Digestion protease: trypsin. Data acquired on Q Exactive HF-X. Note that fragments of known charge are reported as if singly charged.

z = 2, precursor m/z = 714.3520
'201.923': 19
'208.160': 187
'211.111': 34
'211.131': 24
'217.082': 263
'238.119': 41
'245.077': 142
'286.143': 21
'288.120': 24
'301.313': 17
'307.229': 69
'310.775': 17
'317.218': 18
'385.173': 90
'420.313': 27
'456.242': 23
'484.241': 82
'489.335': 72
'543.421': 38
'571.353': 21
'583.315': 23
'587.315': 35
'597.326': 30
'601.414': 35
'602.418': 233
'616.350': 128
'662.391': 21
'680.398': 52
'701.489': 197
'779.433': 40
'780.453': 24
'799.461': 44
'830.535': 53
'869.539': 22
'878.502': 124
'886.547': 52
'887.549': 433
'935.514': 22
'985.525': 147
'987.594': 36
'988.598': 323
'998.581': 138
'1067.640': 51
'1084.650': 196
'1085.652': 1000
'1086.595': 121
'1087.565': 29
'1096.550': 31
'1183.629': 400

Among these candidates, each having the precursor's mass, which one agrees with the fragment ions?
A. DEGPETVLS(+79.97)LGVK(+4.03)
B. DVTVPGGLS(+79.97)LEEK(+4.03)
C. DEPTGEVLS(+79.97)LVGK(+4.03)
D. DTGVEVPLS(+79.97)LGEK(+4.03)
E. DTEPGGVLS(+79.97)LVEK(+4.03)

Candidate C. Ion matches (b and y): 6 for A, 0 for B, 9 for C, 1 for D and 2 for E.

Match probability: 99%
Identified fragments: 208.160 = y2, 307.229 = y3, 420.313 = y4, 587.315 = y5, 799.461 = y7, 985.525 = y9, 1086.595 = y10, 1183.629 = y11, 245.077 = b2, 489.335 = y5-H3PO4, 602.418 = y6-H3PO4, 701.489 = y7-H3PO4, 830.535 = y8-H3PO4, 456.242 = y8-NH3²⁺, 887.549 = y9-H3PO4, 988.598 = y10-H3PO4, 1085.652 = y11-H3PO4, 583.315 = y11-H2O²⁺, 217.082 = a2, 286.143 = int. GEV, 288.120 = int. TGE, 385.173 = int. EPTG, 484.241 = int. PTGEV, 597.326 = int. PTGEVL